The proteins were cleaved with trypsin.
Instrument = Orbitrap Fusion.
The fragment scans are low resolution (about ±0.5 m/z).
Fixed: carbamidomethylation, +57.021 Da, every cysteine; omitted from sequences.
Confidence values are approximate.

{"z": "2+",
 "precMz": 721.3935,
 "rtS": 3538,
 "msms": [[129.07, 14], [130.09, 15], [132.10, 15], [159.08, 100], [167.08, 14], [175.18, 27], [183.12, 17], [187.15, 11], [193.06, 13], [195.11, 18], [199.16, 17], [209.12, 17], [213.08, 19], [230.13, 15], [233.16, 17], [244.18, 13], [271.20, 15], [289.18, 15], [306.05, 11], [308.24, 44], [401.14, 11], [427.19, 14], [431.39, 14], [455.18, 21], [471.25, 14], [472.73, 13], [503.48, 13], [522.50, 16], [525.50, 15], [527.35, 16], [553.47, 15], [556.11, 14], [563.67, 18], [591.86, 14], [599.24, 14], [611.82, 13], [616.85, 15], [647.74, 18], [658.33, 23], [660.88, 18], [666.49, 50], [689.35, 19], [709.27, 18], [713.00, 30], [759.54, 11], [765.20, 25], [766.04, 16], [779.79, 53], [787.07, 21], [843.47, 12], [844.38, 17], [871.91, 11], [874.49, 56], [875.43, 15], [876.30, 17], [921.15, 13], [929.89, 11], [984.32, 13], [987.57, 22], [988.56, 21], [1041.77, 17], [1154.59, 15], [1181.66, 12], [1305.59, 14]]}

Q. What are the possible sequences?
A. FLGHLTDEQLLR
Posterior probability: 0.99

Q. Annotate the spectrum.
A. {"874.49": "y7", "175.18": "y1", "658.33": "y5", "987.57": "y8", "455.18": "b4", "233.16": "a2", "875.43": "y7+i", "271.20": "y2-NH3", "1154.59": "b10", "427.19": "a4", "1181.66": "y10"}

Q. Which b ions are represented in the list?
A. b4 and b10.

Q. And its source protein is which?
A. Luciferase-like domain-containing protein (MSMEG_5592, A0R3T9), residues 216 to 227 (not unique: other genes encoding it, 1).

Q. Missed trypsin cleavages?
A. Zero.